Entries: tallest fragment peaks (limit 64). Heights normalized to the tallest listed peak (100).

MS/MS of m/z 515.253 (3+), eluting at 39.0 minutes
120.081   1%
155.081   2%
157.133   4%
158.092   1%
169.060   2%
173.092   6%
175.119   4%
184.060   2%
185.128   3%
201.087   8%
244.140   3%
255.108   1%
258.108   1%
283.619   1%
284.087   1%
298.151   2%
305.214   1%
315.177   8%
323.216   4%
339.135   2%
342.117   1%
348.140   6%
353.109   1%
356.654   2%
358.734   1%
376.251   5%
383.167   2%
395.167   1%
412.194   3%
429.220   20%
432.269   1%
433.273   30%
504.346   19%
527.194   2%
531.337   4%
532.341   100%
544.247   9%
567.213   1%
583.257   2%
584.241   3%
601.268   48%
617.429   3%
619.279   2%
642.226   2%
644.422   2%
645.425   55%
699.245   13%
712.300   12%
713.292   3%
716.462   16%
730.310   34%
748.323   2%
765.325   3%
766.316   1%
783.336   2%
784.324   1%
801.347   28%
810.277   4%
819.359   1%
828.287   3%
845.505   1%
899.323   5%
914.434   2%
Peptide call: (+304.21)-AGVLAEGDNAS(+79.97)R (0.99)
Formula: C54[13C]7H104N17[15N]2O25P
Calculated monoisotopic mass: 1542.7364 Da
Matched intensity: 85%
Bond coverage: 10 of 11
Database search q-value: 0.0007
Protein match: PH and SEC7 domain-containing protein 2 (PSD2, Q9BQI7)
Position in protein: 101-112
Species: Homo sapiens
Neutral mass: 1542.737 Da
Fragment assignments:
175.119 → y1
342.117 → y2
527.194 → y4
642.226 → y5
699.245 → y6
828.287 → y7
899.323 → y8
376.251 → b1
433.273 → b2
532.341 → b3
645.425 → b4
716.462 → b5
845.505 → b6
158.092 → y1-17
244.140 → y2-98
315.177 → y3-98
429.220 → y4-98
544.247 → y5-98
601.268 → y6-98
730.310 → y7-98
810.277 → y7-18
801.347 → y8-98
914.434 → y9-98
504.346 → a3
617.429 → a4
157.133 → int(LA-28)
173.092 → int(AE-28)
185.128 → int(LA)
201.087 → int(AE)
258.108 → int(AEG)
305.214 → tag ion

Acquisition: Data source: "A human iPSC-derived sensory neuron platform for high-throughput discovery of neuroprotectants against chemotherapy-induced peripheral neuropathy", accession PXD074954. The sample was obtained from Homo sapiens. Recorded for this sample: run type: fraction series; extract: Fe-NTA phosphopeptide enrichment; fraction: 11. Peptides were produced with trypsin as the protease. Instrument: Orbitrap Ascend; fragmentation: HCD.